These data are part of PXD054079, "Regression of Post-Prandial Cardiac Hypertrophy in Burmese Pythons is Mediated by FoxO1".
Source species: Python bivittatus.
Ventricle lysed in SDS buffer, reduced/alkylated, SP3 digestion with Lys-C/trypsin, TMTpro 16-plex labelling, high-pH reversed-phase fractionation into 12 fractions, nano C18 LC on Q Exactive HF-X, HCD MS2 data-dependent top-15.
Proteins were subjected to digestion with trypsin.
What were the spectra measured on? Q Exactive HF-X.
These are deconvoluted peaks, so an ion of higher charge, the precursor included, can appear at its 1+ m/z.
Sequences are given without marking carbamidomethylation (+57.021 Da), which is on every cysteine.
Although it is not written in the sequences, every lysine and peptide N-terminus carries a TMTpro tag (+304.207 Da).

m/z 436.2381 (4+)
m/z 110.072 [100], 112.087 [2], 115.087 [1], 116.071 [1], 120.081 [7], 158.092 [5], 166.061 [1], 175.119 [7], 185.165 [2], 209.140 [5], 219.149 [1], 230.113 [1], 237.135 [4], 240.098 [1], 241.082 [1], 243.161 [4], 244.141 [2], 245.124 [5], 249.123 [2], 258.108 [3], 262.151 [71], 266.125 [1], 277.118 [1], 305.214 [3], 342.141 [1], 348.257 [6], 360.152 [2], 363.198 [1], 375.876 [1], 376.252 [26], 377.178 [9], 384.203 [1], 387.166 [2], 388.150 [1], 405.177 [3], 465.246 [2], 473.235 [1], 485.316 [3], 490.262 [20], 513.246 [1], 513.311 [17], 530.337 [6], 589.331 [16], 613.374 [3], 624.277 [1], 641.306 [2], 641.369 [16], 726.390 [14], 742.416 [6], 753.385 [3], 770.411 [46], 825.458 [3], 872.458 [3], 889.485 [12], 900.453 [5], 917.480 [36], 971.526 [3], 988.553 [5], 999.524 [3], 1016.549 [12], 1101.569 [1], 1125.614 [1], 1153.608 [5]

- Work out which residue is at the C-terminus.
  Residue: arginine (R).

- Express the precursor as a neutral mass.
  Multiplying (m/z − 1.00728) by 4 gives a neutral mass of 1740.923 Da.

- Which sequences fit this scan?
  * AHQEFVHVLDSR, 0.99

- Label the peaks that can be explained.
  175.119: y(1) +R, 262.151: y(2) +S, 377.178: y(3) +D, 490.262: y(4) +L, 589.331: y(5) +V, 726.390: y(6) +H, 825.458: y(7) +V, 1101.569: y(9) +EF, 376.252: b(1) +A, 513.311: b(2) +H, 641.369: b(3) +Q, 770.411: b(4) +E, 917.480: b(5) +F, 1016.549: b(6) +V, 1153.608: b(7) +H, 158.092: y(1)-NH3, 244.141: y(2)-H2O, 245.124: y(2)-NH3, 360.152: y(3)-NH3, 473.235: y(4)-NH3, 753.385: b(4)-NH3, 900.453: b(5)-NH3, 999.524: b(6)-NH3, 348.257: a(1), 485.316: a(2), 613.374: a(3), 742.416: a(4), 889.485: a(5), 988.553: a(6), 1125.614: a(7), 209.140: int(VH-CO), 230.113: int(QE-CO), 237.135: int(VH), 240.098: int(QE-H2O), 249.123: int(EF-CO), 258.108: int(QE), 266.125: int(HQ), 277.118: int(EF), 384.203: int(FVH), 387.166: int(QEF-H2O), 405.177: int(QEF), 465.246: int(HVLD), 513.246: int(EFVH), 110.072: Imm-H, 112.087: Imm-R-NH3, 120.081: Imm-F, 305.214: cleaved tag

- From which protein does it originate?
  Endothelin-converting enzyme 2 isoform X1 (ECE2, A0A9F2RB22), residues 369 to 380.

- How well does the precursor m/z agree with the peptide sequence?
  The m/z should be 436.2381 in theory, so the error is 0.0 ppm.

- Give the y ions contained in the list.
  y1, y2, y3, y4, y5, y6, y7 and y9.